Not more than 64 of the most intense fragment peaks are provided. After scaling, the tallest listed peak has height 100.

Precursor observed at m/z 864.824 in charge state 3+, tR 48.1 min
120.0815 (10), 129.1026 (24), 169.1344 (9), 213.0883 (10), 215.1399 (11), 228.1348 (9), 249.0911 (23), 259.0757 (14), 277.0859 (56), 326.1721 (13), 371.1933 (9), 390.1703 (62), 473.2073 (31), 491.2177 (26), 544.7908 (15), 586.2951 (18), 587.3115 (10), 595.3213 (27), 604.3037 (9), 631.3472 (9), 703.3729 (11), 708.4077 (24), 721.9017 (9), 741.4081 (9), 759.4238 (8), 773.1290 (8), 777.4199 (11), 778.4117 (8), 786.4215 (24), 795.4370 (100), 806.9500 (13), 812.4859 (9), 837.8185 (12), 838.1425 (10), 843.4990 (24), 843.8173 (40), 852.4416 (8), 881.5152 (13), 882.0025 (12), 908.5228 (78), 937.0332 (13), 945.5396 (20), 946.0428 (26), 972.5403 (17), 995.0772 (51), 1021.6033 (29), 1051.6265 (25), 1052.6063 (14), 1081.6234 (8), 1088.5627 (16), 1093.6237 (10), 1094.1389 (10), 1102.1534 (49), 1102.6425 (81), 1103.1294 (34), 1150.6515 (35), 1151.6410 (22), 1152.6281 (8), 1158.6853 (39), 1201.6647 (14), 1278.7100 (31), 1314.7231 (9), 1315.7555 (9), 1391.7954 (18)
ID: M(+15.99)ELTIVQKEILQELISIYREK
Reliability: 0.90
Mods: oxidation on M1; Molecular formula: C116H198N28O36S; Calculated mass: 2591.4244 Da; Cleavages seen: 15 of 20; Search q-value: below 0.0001; Species: Methanococcus maripaludis; Measured neutral mass: 2591.450 Da
Peak assignments:
120.0815 10 none
129.1026 24 y1-H2O
169.1344 9 none
213.0883 10 b2-CH4SO
215.1399 11 internal LT
228.1348 9 internal VQ
249.0911 23 a2
259.0757 14 b2-H2O
277.0859 56 b2
326.1721 13 b3-CH4SO
371.1933 9 internal LQE
390.1703 62 b3
473.2073 31 b4-H2O
491.2177 26 b4
544.7908 15 b9++
586.2951 18 b5-H2O
587.3115 10 none
595.3213 27 y4
604.3037 9 b5
631.3472 9 y10-NH3++
703.3729 11 b6
708.4077 24 y5
721.9017 9 b12++
741.4081 9 none
759.4238 8 none
773.1290 8 none
777.4199 11 y6-H2O
778.4117 8 y6-NH3
786.4215 24 b13++
795.4370 100 y6
806.9500 13 none
812.4859 9 none
837.8185 12 none
838.1425 10 none
843.4990 24 none
843.8173 40 none
852.4416 8 none
881.5152 13 y14++
882.0025 12 none
908.5228 78 y7
937.0332 13 y15-NH3++
945.5396 20 y15++
946.0428 26 y15++ M+1
972.5403 17 none
995.0772 51 y16++
1021.6033 29 y8
1051.6265 25 y17++
1052.6063 14 none
1081.6234 8 none
1088.5627 16 b9
1093.6237 10 y18-NH3++
1094.1389 10 none
1102.1534 49 y18++
1102.6425 81 none
1103.1294 34 none
1150.6515 35 y9
1151.6410 22 none
1152.6281 8 none
1158.6853 39 y19++
1201.6647 14 b10
1278.7100 31 y10
1314.7231 9 none
1315.7555 9 none
1391.7954 18 y11

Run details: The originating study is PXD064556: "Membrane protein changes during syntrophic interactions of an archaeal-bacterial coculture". The study's record names Nitratidesulfovibrio vulgaris str. Hildenborough and Methanococcus maripaludis S2. Recorded for this sample: treatment: monoculture; material: whole cells; medium: CCMA medium, anaerobic, 37 °C; time: stationary phase. Digest: trypsin. The instrument in this experiment was Orbitrap Exploris 480; ions were fragmented by HCD.